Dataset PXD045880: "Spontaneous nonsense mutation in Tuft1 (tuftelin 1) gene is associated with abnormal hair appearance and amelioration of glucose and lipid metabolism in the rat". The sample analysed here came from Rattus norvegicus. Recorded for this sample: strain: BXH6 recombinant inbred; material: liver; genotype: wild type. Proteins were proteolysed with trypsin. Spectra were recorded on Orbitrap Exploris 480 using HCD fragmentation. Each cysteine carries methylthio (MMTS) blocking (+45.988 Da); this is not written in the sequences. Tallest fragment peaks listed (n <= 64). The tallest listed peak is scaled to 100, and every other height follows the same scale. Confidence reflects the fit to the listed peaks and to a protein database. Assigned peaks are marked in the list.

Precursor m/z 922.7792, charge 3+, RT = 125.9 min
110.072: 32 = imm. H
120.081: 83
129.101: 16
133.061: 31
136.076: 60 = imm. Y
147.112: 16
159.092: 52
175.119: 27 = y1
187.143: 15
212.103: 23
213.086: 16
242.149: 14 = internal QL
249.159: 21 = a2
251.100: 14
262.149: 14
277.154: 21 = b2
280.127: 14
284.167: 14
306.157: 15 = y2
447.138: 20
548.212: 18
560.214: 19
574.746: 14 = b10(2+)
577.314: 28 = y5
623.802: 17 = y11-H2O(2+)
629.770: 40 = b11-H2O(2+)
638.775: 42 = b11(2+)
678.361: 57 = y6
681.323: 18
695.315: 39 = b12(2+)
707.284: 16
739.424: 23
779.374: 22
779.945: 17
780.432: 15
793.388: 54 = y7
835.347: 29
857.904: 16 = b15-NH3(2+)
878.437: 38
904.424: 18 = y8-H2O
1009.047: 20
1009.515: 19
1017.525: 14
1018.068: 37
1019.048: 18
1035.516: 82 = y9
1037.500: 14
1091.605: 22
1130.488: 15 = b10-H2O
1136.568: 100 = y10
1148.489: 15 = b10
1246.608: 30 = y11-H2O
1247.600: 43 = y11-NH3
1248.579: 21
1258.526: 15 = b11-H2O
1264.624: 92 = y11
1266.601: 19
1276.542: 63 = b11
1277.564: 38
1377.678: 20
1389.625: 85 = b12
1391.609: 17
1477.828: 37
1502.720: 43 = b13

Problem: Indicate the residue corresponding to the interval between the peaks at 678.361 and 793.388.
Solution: The gap equals 115.027 and corresponds to aspartate (D), which has a residue mass of 115.027.

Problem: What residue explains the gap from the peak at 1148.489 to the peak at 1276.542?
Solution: Peak-to-peak difference 128.053; matches glutamine (Q), residue mass 128.059.

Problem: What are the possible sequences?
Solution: YLAALHENCSQLIQTIEDTGTIMR
Probability: 0.99

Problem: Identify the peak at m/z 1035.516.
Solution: Ion: y9. m/z: 1035.516. Corresponds to the last 9 residues (IEDTGTIMR), charge 1+.

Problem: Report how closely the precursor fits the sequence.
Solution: Computed m/z 922.7802, giving -1.0 ppm error.

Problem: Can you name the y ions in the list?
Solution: y1, y2, y5, y6, y7, y9, y10 and y11.

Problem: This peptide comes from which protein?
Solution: Coiled-coil domain-containing protein 22 (Ccdc22, P86182), residues 559 to 582.